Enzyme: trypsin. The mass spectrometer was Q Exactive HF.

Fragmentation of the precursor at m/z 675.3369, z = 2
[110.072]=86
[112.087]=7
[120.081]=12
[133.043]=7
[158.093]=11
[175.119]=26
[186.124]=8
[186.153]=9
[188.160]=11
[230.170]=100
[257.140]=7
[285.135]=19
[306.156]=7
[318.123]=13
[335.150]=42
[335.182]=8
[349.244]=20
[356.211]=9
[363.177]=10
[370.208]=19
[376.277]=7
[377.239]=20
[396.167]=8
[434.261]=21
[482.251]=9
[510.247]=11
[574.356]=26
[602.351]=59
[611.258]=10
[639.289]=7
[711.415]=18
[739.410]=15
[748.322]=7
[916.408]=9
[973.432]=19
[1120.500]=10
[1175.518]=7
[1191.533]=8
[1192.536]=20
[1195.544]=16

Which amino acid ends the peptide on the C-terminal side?
R (arginine).

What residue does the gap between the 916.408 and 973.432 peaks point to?
It works out to 57.024, which fits glycine (G) (residue mass 57.021).

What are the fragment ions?
m/z 110.072: immonium H
m/z 112.087: immonium R-NH3
m/z 120.081: immonium F
m/z 133.043: immonium C(cam)
m/z 158.093: y1-NH3+
m/z 175.119: y1+
m/z 230.170: whole tag
m/z 257.140: internal-HF-CO
m/z 285.135: internal-HF
m/z 306.156: internal-PAH
m/z 318.123: y2-NH3+
m/z 335.150: y2+
m/z 349.244: a1+
m/z 363.177: internal-GPAH
m/z 370.208: b5++
m/z 377.239: b1+
m/z 434.261: b2+
m/z 574.356: a4+
m/z 602.351: b4+
m/z 611.258: y4+
m/z 711.415: a5+
m/z 739.410: b5+
m/z 748.322: y5+
m/z 916.408: y7+
m/z 973.432: y8+

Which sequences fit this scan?
1. (tmt)-FGPAHFEC(cam)R	very strong

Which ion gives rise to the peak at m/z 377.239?
At m/z 377.239 the ion is b1+, which denotes the first residue (F), charge 1+.

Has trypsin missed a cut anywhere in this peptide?
None were missed.

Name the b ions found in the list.
b1, b2, b4 and b5.

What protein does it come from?
Titin (Ttn, A2ASS6), residues 1723 to 1731.